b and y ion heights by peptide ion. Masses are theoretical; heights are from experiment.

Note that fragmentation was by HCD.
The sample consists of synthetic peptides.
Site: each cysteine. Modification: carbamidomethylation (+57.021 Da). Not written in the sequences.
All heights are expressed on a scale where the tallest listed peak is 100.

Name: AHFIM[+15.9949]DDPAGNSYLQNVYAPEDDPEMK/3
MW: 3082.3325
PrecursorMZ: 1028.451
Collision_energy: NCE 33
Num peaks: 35
147.11 6 y1
209.10 19 b2
278.15 19 y2
356.17 25 b3
407.20 3 y3
469.26 9 b4
472.20 6 b8²⁺
480.70 7 y8²⁺
504.25 95 y4
593.25 4 b11²⁺
616.29 6 b5
619.28 13 y5
636.77 17 b12²⁺
718.30 6 b13²⁺
731.32 7 b6
734.30 11 y6
774.84 4 b14²⁺
846.35 34 b7
863.35 6 y7
895.89 5 b16²⁺
943.40 5 b8
945.43 8 b17²⁺
960.40 100 y8
1014.43 17 b9
1031.44 39 y9
1071.46 6 b10
1185.50 10 b11
1194.50 64 y10
1272.53 11 b12
1293.57 9 y11
1407.61 12 y12
1435.59 9 b13
1535.67 4 y13
1548.68 8 b14
1676.74 3 b15

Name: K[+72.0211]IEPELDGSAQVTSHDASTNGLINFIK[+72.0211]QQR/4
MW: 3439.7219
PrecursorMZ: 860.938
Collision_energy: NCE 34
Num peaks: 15
175.12 44 y1
303.18 17 y2
314.21 30 b2
431.24 26 y3
443.25 34 b3
446.26 6 y6²⁺
503.28 4 y7²⁺
631.35 66 y4
701.36 8 y18³⁺
737.35 6 b21³⁺
744.44 50 y5
891.50 39 y6
1005.55 100 y7
1105.51 10 b21²⁺
1118.63 36 y8

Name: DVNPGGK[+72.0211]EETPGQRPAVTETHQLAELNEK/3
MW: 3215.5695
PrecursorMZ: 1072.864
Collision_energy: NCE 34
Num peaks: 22
147.11 24 y1
215.10 70 b2
276.16 19 y2
329.15 42 b3
390.20 56 y3
503.28 39 y4
632.33 34 y5
703.36 43 y6
740.36 11 b7
816.45 40 y7
944.50 27 y8
1059.55 100 y19²⁺
1081.56 23 y9
1110.07 30 y20²⁺
1174.60 31 y21²⁺
1239.12 47 y22²⁺
1339.18 15 y23²⁺
1367.69 26 y24²⁺
1396.20 50 y25²⁺
1412.70 14 y12
1414.20 10 b26²⁺
1444.72 70 y26²⁺

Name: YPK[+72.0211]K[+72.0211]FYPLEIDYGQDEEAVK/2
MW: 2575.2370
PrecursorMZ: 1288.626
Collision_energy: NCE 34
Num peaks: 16
147.11 15 y1
246.18 11 y2
261.12 12 b2
317.22 12 y3
446.26 13 y4
461.24 100 b3
575.30 16 y5
661.36 48 b4
690.33 9 y6
808.42 34 b5
875.41 28 y8
971.49 24 b6
1038.47 19 y9
1153.50 15 y10
1266.58 7 y11
1605.76 23 y14

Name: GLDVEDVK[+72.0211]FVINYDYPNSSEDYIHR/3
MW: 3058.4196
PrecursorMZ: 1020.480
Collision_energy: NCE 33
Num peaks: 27
171.11 30 b2
175.12 25 y1
286.14 69 b3
312.18 18 y2
385.21 13 b4
425.26 10 y3
514.25 5 b5
588.33 25 y4
609.28 22 y10²⁺
629.28 5 b6
690.81 7 y11²⁺
703.35 13 y5
728.35 7 b7
832.39 8 y6
919.43 14 y7
928.46 6 b8
1006.46 17 y8
1066.49 4 y17²⁺
1120.50 12 y9
1166.55 5 y18²⁺
1174.60 4 b10
1217.55 100 y10
1380.62 26 y11
1495.64 15 y12
1658.71 8 y13
1772.75 10 y14
1885.84 7 y15

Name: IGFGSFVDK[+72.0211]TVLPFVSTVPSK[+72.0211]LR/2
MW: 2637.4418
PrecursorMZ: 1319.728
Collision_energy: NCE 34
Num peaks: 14
175.12 20 y1
288.20 3 y2
488.32 3 y3
672.40 44 y5
708.37 5 b7
771.47 6 y6
872.52 6 y7
959.55 18 y8
1058.62 11 y9
1302.74 100 y11
1415.83 31 y12
1514.89 11 y13
1615.94 13 y14
1816.06 6 y15